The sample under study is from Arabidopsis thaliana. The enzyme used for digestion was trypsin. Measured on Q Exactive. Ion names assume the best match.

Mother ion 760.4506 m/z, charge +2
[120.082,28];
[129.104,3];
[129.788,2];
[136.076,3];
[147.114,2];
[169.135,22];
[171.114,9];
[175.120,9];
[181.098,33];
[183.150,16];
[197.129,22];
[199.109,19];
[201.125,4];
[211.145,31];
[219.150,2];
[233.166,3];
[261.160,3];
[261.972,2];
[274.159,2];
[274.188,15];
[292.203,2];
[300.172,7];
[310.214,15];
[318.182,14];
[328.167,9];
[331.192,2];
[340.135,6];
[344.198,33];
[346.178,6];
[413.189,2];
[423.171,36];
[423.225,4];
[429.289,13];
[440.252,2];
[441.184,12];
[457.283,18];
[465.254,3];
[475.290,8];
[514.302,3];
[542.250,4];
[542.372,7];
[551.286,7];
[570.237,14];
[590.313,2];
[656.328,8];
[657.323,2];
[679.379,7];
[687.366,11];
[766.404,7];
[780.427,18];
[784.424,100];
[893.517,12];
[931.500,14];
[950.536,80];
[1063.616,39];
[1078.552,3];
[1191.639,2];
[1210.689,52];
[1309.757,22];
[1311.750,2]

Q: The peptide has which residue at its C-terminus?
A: Arginine [R].

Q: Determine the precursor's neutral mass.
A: The value is 1518.887 Da, the product of (m/z − 1.00728) and 2.

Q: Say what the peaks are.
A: y1 at 175.120, y2 at 274.188, y5 at 679.379, y6 at 780.427, y7 at 893.517, y8 at 950.536, y9 at 1063.616, y10 at 1210.689, y11 at 1309.757, b2 at 211.145, b3 at 310.214, b4 at 457.283, b3-H2O at 292.203, a2 at 183.150, a4 at 429.289, internal PV-CO at 169.135, internal LG at 171.114, internal PV at 197.129, internal FL-CO at 233.166, internal FL at 261.160, internal FLG at 318.182, internal PVF at 344.198, internal PVFLG at 514.302, Imm-F at 120.082, Imm-Y at 136.076

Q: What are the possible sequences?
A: LPVFLGLTYLEVR
Match confidence: secure, 99%